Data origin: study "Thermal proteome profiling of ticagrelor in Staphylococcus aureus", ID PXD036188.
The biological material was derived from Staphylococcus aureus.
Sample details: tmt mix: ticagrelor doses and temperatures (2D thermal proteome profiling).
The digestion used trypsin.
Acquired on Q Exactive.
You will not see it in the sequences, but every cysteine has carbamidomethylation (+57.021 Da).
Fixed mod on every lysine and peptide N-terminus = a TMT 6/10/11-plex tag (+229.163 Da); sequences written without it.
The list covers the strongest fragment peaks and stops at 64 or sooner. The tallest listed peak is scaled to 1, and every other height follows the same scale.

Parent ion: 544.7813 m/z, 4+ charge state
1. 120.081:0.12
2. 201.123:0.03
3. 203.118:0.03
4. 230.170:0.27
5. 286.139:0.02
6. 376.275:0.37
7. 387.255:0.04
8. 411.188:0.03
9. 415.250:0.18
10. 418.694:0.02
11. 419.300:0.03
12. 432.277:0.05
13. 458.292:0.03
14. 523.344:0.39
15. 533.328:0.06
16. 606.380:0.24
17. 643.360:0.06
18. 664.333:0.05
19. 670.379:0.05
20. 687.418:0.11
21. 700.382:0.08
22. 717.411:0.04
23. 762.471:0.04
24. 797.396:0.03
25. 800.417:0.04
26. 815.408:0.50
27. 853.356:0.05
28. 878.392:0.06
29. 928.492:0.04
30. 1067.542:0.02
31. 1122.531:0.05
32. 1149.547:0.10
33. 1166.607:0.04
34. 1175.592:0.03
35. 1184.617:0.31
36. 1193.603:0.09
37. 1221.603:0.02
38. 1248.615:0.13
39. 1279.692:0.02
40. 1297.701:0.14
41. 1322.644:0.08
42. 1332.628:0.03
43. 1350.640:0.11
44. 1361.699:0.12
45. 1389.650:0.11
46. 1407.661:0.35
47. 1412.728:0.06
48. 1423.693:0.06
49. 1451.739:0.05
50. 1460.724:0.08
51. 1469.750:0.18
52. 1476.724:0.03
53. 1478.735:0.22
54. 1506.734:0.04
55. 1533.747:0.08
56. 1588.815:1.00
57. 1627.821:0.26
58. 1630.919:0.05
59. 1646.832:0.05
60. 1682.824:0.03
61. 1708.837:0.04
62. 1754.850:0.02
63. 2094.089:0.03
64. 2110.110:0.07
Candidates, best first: no peptide assigned